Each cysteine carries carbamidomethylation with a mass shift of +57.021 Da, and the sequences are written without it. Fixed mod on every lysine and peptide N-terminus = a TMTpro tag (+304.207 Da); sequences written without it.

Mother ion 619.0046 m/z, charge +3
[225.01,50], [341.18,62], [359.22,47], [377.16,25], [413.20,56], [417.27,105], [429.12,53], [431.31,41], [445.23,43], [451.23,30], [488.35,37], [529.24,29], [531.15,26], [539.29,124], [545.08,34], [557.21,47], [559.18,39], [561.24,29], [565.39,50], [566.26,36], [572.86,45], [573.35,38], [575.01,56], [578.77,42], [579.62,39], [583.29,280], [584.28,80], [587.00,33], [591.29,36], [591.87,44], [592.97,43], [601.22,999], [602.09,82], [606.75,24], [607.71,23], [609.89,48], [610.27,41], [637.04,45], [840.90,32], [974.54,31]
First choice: EEIVAAGHAQLAADR [strong, 90%]
Chemical formula: C73[13C]7H132N22[15N]2O26; Theoretical neutral mass: 1853.9920 Da; Mass error: -0.0 ppm; Backbone bonds with an ion: 3 of 14; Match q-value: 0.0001; Protein match: ATP synthase subunit b (atpF, A0A291QGD3); Protein positions: 116-130; Species: Streptomyces formicae; Stretches of unproven order: E1-G7, H8-A9, Q10-D14
Peak annotations: 974.54 b7, 591.87 b9(2+) +HA, 840.90 b14(2+), 583.29 b9-H2O(2+) or b9-NH3(2+)

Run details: The material is from Streptomyces formicae. Experimental condition: material: whole-cell biomass; medium: SFM agar; time: 5 days growth. The peptides result from digestion with trypsin. MS instrument: Orbitrap Eclipse | fragmentation: CID. Fragment tolerance: 0.5 m/z.